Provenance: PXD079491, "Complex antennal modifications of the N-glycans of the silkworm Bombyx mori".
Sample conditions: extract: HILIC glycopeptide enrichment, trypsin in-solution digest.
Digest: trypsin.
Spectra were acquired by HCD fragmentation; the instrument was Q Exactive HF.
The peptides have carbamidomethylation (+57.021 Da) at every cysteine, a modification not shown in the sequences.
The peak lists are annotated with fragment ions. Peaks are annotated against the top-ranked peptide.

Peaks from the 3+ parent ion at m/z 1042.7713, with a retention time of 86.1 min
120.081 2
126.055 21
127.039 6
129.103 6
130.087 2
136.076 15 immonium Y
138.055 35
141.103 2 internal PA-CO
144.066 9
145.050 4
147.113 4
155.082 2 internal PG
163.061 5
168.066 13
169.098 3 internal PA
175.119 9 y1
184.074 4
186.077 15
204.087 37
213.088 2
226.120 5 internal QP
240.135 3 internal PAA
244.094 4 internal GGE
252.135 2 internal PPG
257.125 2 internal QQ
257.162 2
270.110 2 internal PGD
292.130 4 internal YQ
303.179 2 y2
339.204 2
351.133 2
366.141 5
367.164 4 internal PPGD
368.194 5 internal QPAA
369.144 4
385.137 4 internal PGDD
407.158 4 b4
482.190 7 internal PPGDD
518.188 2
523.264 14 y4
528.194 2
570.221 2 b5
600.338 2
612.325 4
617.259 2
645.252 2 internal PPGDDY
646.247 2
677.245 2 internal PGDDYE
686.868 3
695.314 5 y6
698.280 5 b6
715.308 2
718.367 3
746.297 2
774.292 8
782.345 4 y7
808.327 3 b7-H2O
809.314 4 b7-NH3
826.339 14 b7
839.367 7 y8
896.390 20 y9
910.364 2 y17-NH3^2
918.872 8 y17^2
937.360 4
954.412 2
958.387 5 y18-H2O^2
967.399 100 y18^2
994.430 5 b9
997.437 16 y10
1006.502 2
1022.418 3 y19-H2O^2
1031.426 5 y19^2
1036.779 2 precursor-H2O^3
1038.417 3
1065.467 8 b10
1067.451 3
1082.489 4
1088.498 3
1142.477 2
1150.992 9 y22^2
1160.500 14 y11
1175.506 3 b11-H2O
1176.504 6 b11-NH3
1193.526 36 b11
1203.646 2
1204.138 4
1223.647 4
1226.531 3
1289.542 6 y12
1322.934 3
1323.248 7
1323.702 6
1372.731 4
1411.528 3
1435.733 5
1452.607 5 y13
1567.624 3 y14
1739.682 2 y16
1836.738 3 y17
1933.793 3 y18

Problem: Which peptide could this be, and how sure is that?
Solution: YGGEYQQPAAQPPGDDYEYTGGSGDGYQR (high, 99%)

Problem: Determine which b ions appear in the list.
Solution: b4, b5, b6, b7, b9, b10 and b11.

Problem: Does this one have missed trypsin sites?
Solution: No missed cleavages.

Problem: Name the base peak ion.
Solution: The peak at m/z 967.399 belongs to y18^2, i.e. the last 18 residues (PPGDDYEYTGGSGDGYQR), charge 2+.